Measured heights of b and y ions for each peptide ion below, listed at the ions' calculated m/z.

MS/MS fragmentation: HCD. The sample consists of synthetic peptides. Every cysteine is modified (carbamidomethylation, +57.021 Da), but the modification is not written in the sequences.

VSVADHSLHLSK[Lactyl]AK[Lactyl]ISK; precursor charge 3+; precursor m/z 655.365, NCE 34
147.113,88% [y1]
187.108,80% [b2]
234.145,78% [y2]
286.176,13% [b3]
347.229,29% [y3]
357.213,11% [b4]
473.741,23% [b9^2]
530.283,7% [b10^2]
547.345,26% [y4]
578.340,13% [y9^2]
618.382,38% [y5]
678.398,29% [y11^2]
709.375,15% [b13^2]
746.928,47% [y12^2]
804.441,36% [y13^2]
809.433,14% [b14^2]
818.498,27% [y6]
839.960,100% [y14^2]
889.494,51% [y15^2]
905.530,70% [y7]
933.010,77% [y16^2]
946.474,21% [b9]
1018.614,43% [y8]
1155.673,47% [y9]
1268.757,17% [y10]
1355.789,17% [y11]

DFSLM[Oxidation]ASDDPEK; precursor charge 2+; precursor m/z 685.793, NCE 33
147.113,16% [y1]
263.103,38% [b2]
276.155,8% [y2]
350.135,28% [b3]
373.208,100% [y3]
454.687,5% [y8^2]
463.219,3% [b4]
488.235,17% [y4]
511.229,3% [y9^2]
603.262,6% [y5]
610.254,1% [b5]
690.294,31% [y6]
761.331,61% [y7]
908.367,44% [y8]
1021.451,12% [y9]
1108.483,16% [y10]

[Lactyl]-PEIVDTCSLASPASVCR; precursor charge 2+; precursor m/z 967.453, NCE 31
170.081,34% [b1]
175.119,65% [y1]
299.124,66% [b2]
412.208,100% [b3]
434.218,5% [y3]
511.276,49% [b4]
626.303,18% [b5]
712.319,1% [y13^2]
727.351,74% [b6]
818.395,1% [y15^2]
960.493,2% [y9]
1158.535,2% [b10]
1423.630,1% [y13]